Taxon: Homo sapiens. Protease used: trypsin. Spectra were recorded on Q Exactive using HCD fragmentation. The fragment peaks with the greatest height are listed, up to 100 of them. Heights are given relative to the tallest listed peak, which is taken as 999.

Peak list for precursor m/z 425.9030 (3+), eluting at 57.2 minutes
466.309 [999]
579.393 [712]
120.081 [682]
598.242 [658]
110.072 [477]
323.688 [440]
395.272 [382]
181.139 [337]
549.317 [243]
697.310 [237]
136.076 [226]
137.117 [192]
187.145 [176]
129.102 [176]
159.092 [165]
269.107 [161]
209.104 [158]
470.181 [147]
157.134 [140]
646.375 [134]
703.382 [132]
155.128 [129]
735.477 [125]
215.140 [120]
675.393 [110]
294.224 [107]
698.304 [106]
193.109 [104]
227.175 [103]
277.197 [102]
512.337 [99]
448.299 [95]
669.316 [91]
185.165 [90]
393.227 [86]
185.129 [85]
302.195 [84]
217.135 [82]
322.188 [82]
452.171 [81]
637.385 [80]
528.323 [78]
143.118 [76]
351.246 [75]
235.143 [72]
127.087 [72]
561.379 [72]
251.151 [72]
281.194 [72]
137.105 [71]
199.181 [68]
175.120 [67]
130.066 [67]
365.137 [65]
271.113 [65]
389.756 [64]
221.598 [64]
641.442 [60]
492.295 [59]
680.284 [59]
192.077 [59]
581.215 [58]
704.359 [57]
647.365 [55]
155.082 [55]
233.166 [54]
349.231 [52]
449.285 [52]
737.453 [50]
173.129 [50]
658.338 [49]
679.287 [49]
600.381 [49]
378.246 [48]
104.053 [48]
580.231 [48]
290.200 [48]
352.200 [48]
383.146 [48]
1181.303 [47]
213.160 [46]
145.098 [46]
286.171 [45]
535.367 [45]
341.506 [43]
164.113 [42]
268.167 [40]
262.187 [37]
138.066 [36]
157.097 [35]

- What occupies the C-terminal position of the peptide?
  R = arginine.

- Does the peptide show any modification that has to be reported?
  Yes, the peptide has a heavy SILAC label on R12.

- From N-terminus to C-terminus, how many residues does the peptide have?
  It has 12 residues.

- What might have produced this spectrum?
  HMNSAGVLATLR[+6.0201]
Conf.: very strong, 99%

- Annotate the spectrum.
  104.053 -> immonium M; 110.072 -> immonium H; 129.102 -> internal-GV-28; 157.097 -> internal-GV; 157.134 -> internal-LA-28; 164.113 -> y1-17; 181.139 -> y1; 185.129 -> internal-LA; 185.165 -> internal-VL-28; 187.145 -> internal-TL-28; 192.077 -> b3^2+; 213.160 -> internal-VL; 215.140 -> internal-TL; 269.107 -> b2; 271.113 -> b5^2+; 277.197 -> y2-17; 281.194 -> y5-18^2+; 290.200 -> y5^2+; 294.224 -> y2; 365.137 -> b3-18; 378.246 -> y3-17; 383.146 -> b3; 395.272 -> y3; 448.299 -> y4-18; 449.285 -> y4-17; 452.171 -> b4-18; 466.309 -> y4; 470.181 -> b4; 561.379 -> y5-18; 579.393 -> y5; 580.231 -> b6-18; 581.215 -> b6-17; 598.242 -> b6; 669.316 -> a7; 680.284 -> b7-17; 697.310 -> b7; 735.477 -> y7

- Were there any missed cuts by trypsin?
  Count: 0.

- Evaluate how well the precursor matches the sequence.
  Theoretical m/z = 425.9026, thus error = +0.9 ppm.

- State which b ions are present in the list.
  b2, b3, b4, b5, b6 and b7.

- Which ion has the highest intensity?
  m/z 466.309 = y4; the last 4 residues (ATLR), charge 1+.